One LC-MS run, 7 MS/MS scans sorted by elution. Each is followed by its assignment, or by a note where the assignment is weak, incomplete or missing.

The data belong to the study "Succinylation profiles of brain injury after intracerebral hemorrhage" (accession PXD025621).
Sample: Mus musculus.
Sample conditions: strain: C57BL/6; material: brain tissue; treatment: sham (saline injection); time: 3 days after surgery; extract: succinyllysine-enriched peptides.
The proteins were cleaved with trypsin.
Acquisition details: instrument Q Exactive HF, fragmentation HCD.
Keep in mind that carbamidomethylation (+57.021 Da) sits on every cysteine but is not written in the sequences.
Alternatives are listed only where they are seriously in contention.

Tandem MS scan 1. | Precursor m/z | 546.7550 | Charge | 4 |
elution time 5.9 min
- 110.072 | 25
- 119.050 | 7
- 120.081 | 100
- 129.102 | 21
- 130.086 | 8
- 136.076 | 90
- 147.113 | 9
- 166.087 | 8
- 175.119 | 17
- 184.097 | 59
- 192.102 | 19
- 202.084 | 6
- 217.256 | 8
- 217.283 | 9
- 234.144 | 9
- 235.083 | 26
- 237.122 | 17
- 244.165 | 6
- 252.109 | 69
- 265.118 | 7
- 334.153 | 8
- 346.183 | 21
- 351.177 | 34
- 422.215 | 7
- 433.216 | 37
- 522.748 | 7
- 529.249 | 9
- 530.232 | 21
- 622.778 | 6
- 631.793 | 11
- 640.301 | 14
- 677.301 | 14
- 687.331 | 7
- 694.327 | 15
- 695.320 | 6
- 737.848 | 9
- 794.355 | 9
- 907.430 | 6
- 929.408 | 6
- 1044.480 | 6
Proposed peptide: NHVAGQM(+15.99)LHGGGSK(+100.02)FNSGNR (highly likely)
Chemical formula: C89H138N32O31S | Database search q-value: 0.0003 | Observed mass: 2182.991 Da
Peak assignments: imm. H at 110.072, imm. F at 120.081, y1 at 175.119, internal-NS at 202.084, b2-NH3 at 235.083, b2 at 252.109, b3-NH3 at 334.153, y3 at 346.183, b3 at 351.177, b4 at 422.215, y4 at 433.216, y5-H2O at 529.249, y5-NH3 at 530.232, b13-H2O++ at 622.778, b13++ at 631.793, y6-NH3 at 677.301, y6 at 694.327

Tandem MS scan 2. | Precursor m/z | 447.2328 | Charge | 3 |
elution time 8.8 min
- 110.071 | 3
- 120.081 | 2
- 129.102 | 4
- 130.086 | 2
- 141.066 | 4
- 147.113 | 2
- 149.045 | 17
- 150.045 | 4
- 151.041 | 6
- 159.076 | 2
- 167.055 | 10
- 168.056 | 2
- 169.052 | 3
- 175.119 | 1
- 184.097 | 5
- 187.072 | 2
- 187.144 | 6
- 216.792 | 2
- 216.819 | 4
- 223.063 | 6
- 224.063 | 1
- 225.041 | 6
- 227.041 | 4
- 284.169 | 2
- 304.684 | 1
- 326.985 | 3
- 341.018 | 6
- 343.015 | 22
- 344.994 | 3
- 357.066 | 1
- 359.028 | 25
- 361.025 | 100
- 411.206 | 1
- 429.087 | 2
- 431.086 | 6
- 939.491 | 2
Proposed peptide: ADTIAK(+100.02)NELHK (highly likely)
Chemical formula: C57H94N16O21 | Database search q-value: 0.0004 | Observed mass: 1338.677 Da
Peak assignments: imm. H at 110.071, y1-H2O at 129.102, y1-NH3 at 130.086, y1 at 147.113, a2 at 159.076, b2 at 187.072, y2 at 284.169, y7 at 939.491

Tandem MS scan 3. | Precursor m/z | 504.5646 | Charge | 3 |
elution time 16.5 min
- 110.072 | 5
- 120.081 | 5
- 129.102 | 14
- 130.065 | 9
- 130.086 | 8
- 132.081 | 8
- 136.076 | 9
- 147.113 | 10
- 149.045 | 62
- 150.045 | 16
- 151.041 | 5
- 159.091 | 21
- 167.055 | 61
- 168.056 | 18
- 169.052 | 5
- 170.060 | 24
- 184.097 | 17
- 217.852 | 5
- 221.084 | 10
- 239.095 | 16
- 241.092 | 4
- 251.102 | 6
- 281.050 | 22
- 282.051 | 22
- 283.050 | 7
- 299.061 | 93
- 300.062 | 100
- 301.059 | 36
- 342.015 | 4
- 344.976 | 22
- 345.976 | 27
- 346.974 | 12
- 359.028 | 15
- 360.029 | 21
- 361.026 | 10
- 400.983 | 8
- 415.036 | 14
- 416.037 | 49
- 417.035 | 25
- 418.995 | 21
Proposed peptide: WDYDKNEWK(+100.02)K (less likely); alternatively WDYDK(+100.02)NEWKK (less likely)
Observed mass: 1510.672 Da
Peak assignments for the leading candidate: y1-H2O at 129.102, y1-NH3 at 130.086, imm. Y at 136.076, y1 at 147.113, imm. W at 159.091

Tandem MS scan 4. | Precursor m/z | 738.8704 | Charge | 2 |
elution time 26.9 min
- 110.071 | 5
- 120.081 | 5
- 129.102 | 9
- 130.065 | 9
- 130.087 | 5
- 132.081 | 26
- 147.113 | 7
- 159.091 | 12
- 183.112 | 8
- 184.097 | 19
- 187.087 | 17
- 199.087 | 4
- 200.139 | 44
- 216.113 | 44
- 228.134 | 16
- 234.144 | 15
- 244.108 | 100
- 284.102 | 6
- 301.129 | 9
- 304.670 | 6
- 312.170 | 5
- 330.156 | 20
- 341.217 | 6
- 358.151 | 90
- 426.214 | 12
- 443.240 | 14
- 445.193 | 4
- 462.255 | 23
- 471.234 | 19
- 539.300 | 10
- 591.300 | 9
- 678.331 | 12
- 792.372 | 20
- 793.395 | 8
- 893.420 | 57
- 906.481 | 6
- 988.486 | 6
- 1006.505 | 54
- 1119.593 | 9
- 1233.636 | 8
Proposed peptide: GWNILTNSEK(+100.02)SK (almost certain)
Chemical formula: C64H101N17O23 | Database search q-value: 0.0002 | Observed mass: 1475.726 Da
Peak assignments: y1-H2O at 129.102, y1-NH3 at 130.087, y1 at 147.113, imm. W at 159.091, internal-NI-CO at 200.139, a2 at 216.113, internal-NI at 228.134, y2 at 234.144, b2 at 244.108, internal-WN at 301.129, a3 at 330.156, internal-NIL at 341.217, b3 at 358.151, a4 at 443.240, internal-SEK(+100.02) at 445.193, y3 at 462.255, b4 at 471.234, y4 at 591.300, y5 at 678.331, y6 at 792.372, y7 at 893.420, y8-H2O at 988.486, y8 at 1006.505, y9 at 1119.593, y10 at 1233.636

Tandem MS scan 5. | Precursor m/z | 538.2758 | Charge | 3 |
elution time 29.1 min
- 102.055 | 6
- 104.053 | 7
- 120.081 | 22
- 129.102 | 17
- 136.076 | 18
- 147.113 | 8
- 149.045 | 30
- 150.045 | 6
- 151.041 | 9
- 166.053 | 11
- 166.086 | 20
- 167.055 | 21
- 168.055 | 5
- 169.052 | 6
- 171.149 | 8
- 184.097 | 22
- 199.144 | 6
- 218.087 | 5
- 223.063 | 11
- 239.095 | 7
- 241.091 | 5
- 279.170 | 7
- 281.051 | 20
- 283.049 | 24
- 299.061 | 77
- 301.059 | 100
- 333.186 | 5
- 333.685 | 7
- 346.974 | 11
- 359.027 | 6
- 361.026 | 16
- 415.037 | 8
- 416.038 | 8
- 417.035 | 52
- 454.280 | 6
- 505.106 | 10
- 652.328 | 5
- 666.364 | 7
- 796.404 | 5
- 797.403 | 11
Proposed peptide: VVEDIEYLK(+100.02)YNK (highly likely)
Chemical formula: C74H113N15O25 | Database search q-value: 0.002 | Observed mass: 1611.806 Da
Peak assignments: imm. E at 102.055, y1-H2O at 129.102, imm. Y at 136.076, y1 at 147.113, a2 at 171.149, b2 at 199.144, y4 at 652.328

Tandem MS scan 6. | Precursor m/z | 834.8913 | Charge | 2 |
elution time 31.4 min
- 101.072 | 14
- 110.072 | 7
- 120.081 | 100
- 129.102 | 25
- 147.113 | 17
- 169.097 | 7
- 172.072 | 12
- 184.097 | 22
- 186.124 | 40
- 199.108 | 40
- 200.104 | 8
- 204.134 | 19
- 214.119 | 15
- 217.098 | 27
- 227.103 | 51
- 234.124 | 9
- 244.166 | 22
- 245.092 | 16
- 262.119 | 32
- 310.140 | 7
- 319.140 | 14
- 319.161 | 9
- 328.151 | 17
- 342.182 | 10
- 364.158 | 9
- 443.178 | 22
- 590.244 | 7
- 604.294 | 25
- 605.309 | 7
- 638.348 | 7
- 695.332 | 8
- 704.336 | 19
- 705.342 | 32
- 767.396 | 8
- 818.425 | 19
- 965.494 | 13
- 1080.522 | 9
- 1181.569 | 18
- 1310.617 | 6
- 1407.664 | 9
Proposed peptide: FNPETDFLTGK(+100.02)DGK (almost certain)
Chemical formula: C74H109N17O27 | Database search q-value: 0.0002 | Observed mass: 1667.768 Da
Peak assignments: imm. F at 120.081, y1-H2O at 129.102, y1 at 147.113, y2-H2O at 186.124, internal-PE-CO at 199.108, y2 at 204.134, internal-PE at 227.103, a2 at 234.124, b2-NH3 at 245.092, b2 at 262.119, internal-PET-H2O at 310.140, y3 at 319.161, internal-PET at 328.151, internal-PETD at 443.178, internal-PETDF at 590.244, y5 at 604.294, y12-H2O++ at 695.332, y12++ at 704.336, y6 at 705.342, y7 at 818.425, y8 at 965.494, y9 at 1080.522, y10 at 1181.569, y11 at 1310.617, y12 at 1407.664

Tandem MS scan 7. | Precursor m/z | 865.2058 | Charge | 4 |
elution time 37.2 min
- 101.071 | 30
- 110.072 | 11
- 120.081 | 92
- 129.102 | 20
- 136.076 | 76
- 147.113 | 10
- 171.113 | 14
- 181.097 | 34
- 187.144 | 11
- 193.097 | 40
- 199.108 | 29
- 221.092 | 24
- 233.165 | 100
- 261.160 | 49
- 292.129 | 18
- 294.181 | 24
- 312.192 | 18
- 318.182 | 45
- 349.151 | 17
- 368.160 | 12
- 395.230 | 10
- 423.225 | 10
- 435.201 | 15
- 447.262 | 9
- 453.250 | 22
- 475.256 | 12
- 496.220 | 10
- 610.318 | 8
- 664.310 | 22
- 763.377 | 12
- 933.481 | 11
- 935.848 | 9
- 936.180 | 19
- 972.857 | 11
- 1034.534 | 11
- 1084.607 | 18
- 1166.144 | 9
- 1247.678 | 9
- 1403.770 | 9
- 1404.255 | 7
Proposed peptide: LFGYQPTIYYPK(+100.02)RPNKPLFTGLVTQCQK (about even); alternatively LFGYQPTIYYPKRPNK(+100.02)PLFTGLVTQCQK (less likely)
Observed mass: 3456.794 Da
Peak assignments for the leading candidate: imm. Q at 101.071, imm. F at 120.081, y1-H2O at 129.102, imm. Y at 136.076, y1 at 147.113, internal-GL at 171.113, internal-PT-H2O at 181.097, internal-GY-CO at 193.097, internal-PT at 199.108, internal-GY at 221.092, a2 at 233.165, b2 at 261.160, internal-YQ at 292.129, internal-PTI-H2O at 294.181, internal-PTI at 312.192, b3 at 318.182, internal-GYQ at 349.151, internal-FGY at 368.160, y3 at 435.201, internal-PTIY at 475.256, internal-FGYQ at 496.220, y5 at 664.310, y6 at 763.377, y8 at 933.481, y9 at 1034.534